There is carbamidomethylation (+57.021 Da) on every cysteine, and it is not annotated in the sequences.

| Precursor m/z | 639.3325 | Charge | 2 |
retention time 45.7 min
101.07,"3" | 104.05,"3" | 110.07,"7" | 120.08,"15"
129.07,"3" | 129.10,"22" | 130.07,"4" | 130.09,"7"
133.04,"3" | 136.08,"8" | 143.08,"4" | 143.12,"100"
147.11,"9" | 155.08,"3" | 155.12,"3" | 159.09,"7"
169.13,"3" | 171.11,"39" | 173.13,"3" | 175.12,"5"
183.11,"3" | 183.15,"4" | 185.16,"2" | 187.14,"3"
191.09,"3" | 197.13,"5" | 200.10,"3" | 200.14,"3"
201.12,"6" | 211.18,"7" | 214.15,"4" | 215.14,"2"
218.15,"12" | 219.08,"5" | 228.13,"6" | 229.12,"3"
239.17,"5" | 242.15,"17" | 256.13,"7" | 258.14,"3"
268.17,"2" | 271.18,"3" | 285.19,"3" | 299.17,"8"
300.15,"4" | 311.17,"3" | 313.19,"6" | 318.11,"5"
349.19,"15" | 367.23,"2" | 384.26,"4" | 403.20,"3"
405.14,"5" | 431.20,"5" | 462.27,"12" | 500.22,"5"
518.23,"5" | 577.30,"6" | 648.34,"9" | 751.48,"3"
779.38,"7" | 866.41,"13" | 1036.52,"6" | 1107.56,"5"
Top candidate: AVAGLSMADLMAK (very high, 99%)
Theoretical neutral mass: 1276.6519 Da; Precursor mass error: -1.2 ppm; Neutral mass: 1276.650 Da
Peak labels: internal AG-CO (101.07); immonium M (104.05); internal AG (129.07); y1-H2O (129.10); y1-NH3 (130.09); a2 (143.12); y1 (147.11); b2 (171.11); internal SM-CO (191.09); y2-H2O (200.14); y2-NH3 (201.12); a3 (214.15); y2 (218.15); internal SM (219.08); internal VAG (228.13); internal DL (229.12); b3 (242.15); internal GLS (258.14); a4 (271.18); b4 (299.17); internal ADL (300.15); internal MAD (318.11); y3 (349.19); internal LSMA (403.20); internal SMAD (405.14); internal MADL (431.20); y4 (462.27); y5 (577.30); y6 (648.34); y7 (779.38); y8 (866.41); y10 (1036.52); y11 (1107.56)

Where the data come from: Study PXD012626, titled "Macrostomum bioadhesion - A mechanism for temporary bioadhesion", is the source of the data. Origin (species): Macrostomum lignano. Sample conditions: strain: DV1. The proteins were cleaved with trypsin. Which instrument and fragmentation? Q Exactive and HCD.